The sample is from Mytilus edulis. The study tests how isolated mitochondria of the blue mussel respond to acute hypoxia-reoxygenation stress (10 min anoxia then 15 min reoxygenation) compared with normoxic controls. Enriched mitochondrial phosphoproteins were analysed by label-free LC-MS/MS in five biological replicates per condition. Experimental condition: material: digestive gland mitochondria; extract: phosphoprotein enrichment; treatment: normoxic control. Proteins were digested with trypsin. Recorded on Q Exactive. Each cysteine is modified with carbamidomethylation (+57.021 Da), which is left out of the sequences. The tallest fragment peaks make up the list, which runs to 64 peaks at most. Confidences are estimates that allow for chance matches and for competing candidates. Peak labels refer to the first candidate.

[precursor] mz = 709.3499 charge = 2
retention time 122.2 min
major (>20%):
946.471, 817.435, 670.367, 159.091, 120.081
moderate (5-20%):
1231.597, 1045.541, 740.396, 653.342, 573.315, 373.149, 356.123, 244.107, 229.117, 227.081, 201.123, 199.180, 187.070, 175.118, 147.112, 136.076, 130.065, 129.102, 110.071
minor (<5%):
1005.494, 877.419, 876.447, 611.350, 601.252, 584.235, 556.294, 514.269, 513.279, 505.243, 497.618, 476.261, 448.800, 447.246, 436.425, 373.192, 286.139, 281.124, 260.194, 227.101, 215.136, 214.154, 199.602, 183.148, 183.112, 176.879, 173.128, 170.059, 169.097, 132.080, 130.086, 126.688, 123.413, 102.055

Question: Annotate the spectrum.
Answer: immonium E (102.055); immonium F (120.081); immonium W (159.091); y1 (175.118); internal-GE (187.070); internal-EV-CO (201.123); internal-EV (229.117); b2 (244.107); internal-GEV (286.139); b3 (373.149); y4 (476.261); y9-H2O++ (514.269); y5-NH3 (556.294); y5 (573.315); b5 (601.252); y6-NH3 (653.342); y6 (670.367); y7 (817.435); y8 (946.471); y9 (1045.541); y11 (1231.597)

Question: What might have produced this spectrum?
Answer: WGEVEFPPPFGR
Confidence: very strong, 99%